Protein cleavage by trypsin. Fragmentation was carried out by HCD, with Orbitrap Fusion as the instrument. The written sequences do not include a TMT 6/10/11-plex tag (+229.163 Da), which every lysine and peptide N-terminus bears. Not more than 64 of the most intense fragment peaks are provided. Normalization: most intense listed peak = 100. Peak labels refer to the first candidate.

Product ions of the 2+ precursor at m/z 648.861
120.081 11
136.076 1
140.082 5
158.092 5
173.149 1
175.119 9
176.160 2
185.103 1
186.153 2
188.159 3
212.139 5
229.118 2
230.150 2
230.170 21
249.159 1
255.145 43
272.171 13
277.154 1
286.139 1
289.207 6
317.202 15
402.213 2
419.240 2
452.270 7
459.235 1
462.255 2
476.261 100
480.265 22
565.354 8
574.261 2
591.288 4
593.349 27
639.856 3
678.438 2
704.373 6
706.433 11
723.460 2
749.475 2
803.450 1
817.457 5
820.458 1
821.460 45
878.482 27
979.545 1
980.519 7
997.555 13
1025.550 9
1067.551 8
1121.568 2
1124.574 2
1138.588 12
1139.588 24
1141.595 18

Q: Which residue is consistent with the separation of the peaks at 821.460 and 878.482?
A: A gap of 57.022 fits glycine (G), residue mass 57.021.

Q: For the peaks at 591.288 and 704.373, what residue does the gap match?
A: The gap amounts to 113.085; the matching residue is leucine or isoleucine (L/I) at residue mass 113.084.

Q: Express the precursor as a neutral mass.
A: Applying (m/z − 1.00728) × 2 yields 1295.707 Da.

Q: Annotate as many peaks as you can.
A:
120.081	immonium F
136.076	immonium Y
158.092	y1-NH3
175.119	y1
229.118	int(LD)
230.170	cleaved tag
249.159	int(YI-CO)
255.145	y2-NH3
272.171	y2
277.154	int(YI)
286.139	int(LDG)
289.207	a1
317.202	b1
402.213	y3-NH3
419.240	y3
452.270	a2
459.235	y4-NH3
462.255	b2-H2O
476.261	y4
480.265	b2
565.354	a3
574.261	y5-NH3
591.288	y5
593.349	b3
639.856	p-H2O++
678.438	a4
704.373	y6
706.433	b4
803.450	b5-H2O
817.457	y7
821.460	b5
878.482	b6
980.519	y8
997.555	a7
1025.550	b7

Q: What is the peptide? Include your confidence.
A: SYILDGFPR - 0.99